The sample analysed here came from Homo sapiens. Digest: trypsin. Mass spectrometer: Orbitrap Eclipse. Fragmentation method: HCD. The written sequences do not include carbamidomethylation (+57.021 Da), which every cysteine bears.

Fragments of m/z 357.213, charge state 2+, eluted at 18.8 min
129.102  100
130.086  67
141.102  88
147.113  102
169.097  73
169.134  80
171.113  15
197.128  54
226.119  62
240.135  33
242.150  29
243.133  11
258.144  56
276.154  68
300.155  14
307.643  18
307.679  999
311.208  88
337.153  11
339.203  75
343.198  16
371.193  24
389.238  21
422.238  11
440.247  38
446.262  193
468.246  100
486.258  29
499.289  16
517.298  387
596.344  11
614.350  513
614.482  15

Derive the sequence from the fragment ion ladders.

The precursor has m/z 357.213 and charge 2+, which gives a neutral mass of 712.411 Da.

y ladder from the C-terminus, baseline water + proton = 19.018:
y1 147.113: +128.095 = K
y2 276.154: +129.041 = E
y3 389.238: +113.084 = L/I
y4 446.262: +57.024 = G
y5 517.298: +71.036 = A
y6 614.350: +97.052 = P
Intact peptide (MH+) less the final y ion: 99.07 = V

The sequence assigned to this spectrum is VPAGLEK, and its computed mass is 712.412 Da. The masses do not tell L from I, so that choice is not read from the ladders.

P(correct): 99%
Fragment assignments:
  129.10 y1-H2O+
  130.09 y1-NH3+
  141.10 int. PA-CO
  147.11 y1+
  169.10 int. PA
  169.13 a2+
  171.11 int. GL
  197.13 b2+
  226.12 int. PAG
  242.15 int. AGL
  243.13 int. LE
  258.14 y2-H2O+
  276.15 y2+
  300.16 int. GLE
  307.68 y6++
  339.20 int. PAGL
  371.19 int. AGLE
  389.24 y3+
  446.26 y4+
  468.25 int. PAGLE
  499.29 y5-H2O+
  517.30 y5+
  596.34 y6-H2O+
  614.35 y6+